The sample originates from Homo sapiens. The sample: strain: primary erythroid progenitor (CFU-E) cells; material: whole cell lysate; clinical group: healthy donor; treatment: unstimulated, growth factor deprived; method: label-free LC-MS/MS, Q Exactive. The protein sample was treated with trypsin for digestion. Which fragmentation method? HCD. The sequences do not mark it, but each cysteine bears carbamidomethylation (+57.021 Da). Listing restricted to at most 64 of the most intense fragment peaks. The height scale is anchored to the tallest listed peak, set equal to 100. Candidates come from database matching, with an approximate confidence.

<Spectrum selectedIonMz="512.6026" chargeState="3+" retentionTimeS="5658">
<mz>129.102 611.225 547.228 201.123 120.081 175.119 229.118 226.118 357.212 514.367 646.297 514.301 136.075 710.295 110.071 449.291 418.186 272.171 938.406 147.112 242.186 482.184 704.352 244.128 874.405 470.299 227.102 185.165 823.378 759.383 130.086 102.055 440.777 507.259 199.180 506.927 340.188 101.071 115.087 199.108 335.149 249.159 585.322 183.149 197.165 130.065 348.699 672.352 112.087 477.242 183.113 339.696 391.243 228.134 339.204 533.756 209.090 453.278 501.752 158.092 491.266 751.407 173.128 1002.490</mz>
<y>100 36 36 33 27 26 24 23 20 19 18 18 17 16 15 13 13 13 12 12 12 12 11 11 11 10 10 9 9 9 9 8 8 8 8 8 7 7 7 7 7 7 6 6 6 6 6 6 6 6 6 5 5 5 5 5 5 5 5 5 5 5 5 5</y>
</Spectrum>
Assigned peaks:
y_4+	611.225
y_4-CH4SO+	547.228
y_1+	175.119
b_2-H2O+	226.118
b_3+	357.212
y_5-CH4SO+	646.297
y_5+	710.295
y_3-CH4SO+	418.186
y_7+	938.406
y_3+	482.184
y_11++	704.352
b_2+	244.128
y_7-CH4SO+	874.405
b_4+	470.299
b_2-NH3+	227.102
y_6+	823.378
y_6-CH4SO+	759.383
imm E	102.055
precursor-NH3+++ isotope	507.259
precursor-NH3+++	506.927
b_3-NH3+	340.188
y_2+	335.149
b_6-NH3++	348.699
y_11-CH4SO++	672.352
imm R-NH3	112.087
b_3-H2O+	339.204
y_8++	533.756
y_8-CH4SO++	501.752
y_1-NH3+	158.092
precursor-CH4SO+++	491.266
Best hit: KDILKDLVEM[Oxidation]CR (confidence 0.99)
Elemental formula: C64H114N18O21S2
Calculated monoisotopic mass: 1534.7847 Da
Protein match: Vacuolar protein sorting-associated protein 35 (VPS35, Q96QK1)
Location: 127-138
Organism: Homo sapiens
Residues whose order the peaks leave open: none